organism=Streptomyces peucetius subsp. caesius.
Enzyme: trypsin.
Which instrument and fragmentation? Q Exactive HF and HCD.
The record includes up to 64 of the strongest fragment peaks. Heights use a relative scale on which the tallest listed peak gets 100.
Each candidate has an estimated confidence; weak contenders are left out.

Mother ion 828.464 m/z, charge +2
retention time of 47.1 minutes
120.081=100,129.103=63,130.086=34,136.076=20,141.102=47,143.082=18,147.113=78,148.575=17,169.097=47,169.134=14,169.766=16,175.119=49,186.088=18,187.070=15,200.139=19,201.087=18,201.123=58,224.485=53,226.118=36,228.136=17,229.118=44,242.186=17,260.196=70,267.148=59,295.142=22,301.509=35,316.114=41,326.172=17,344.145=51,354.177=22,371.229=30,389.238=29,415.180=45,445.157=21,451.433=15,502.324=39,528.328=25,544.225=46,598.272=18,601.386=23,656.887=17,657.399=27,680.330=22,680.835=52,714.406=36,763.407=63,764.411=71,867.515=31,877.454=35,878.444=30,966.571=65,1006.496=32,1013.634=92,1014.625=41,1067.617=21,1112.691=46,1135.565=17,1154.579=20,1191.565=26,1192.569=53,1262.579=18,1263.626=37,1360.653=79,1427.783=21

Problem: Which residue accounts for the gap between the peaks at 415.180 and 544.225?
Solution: A difference of 129.045 is observed; it matches glutamate (E), residue mass 129.043.

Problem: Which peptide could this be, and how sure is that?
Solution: VEDAEVGKNLVLELK
Confidence: almost certain, 99%

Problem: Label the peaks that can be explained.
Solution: y1-H2O 129.103, y1-NH3 130.086, y1 147.113, a2 201.123, b2 229.118, y2-H2O 242.186, y2 260.196, internal-EDA 316.114, b3 344.145, y3-H2O 371.229, y3 389.238, b4 415.180, internal-EDAE 445.157, y4 502.324, b5 544.225, y5 601.386, y12^2+ 656.887, y13^2+ 714.406, y9 1013.634, y10 1112.691, y13 1427.783

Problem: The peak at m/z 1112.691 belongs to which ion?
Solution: At m/z 1112.691: y10, corresponding to the last 10 residues (VGKNLVLELK), charge 1+.

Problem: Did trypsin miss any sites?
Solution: Count: 1. Location: after K8.

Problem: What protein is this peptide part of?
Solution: Small ribosomal subunit protein uS8 (rpsH, A0ABY6IA48), residues 51 to 65.

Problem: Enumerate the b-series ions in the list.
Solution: b2, b3, b4 and b5.